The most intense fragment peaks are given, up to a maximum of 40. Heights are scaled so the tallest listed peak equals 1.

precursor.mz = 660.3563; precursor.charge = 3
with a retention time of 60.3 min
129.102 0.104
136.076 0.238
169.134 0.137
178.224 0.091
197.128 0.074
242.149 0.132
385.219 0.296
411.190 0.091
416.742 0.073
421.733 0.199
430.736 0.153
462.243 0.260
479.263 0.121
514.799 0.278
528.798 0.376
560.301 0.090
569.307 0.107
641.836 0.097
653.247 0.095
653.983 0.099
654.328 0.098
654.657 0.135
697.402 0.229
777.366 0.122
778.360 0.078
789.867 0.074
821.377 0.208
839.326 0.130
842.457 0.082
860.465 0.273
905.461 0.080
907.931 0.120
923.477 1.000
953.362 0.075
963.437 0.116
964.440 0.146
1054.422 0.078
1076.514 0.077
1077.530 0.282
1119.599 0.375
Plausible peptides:
1. RLDPSKYPVPENWLHK | 0.90
Mods: none
Chemical formula: C92H139N25O24
Calculated mass: 1978.0425 Da
Error: +2.3 ppm
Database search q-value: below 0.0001
From protein: Flap endonuclease 1 (Fen1, P39749)
Peak labels: [(129.102, "y1-H2O"), (136.076, "imm. Y"), (169.134, "internal PV-CO"), (197.128, "internal PV"), (385.219, "b3"), (421.733, "b7-H2O++"), (430.736, "b7++"), (462.243, "y7++"), (479.263, "b8++"), (528.798, "b9++"), (560.301, "y9++"), (569.307, "b5"), (697.402, "b6"), (777.366, "internal PENWLH"), (842.457, "b7-H2O"), (860.465, "b7"), (905.461, "y7-H2O"), (923.477, "y7"), (1119.599, "y9")]

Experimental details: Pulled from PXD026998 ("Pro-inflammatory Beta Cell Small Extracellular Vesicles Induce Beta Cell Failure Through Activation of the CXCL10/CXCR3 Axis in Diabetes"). organism=Mus musculus. Experimental condition: strain: MIN6; material: small extracellular vesicles from beta cells; treatment: pro-inflammatory cytokines. Cleavage enzyme: trypsin. Spectra from Orbitrap Fusion Lumos, fragmentation method HCD.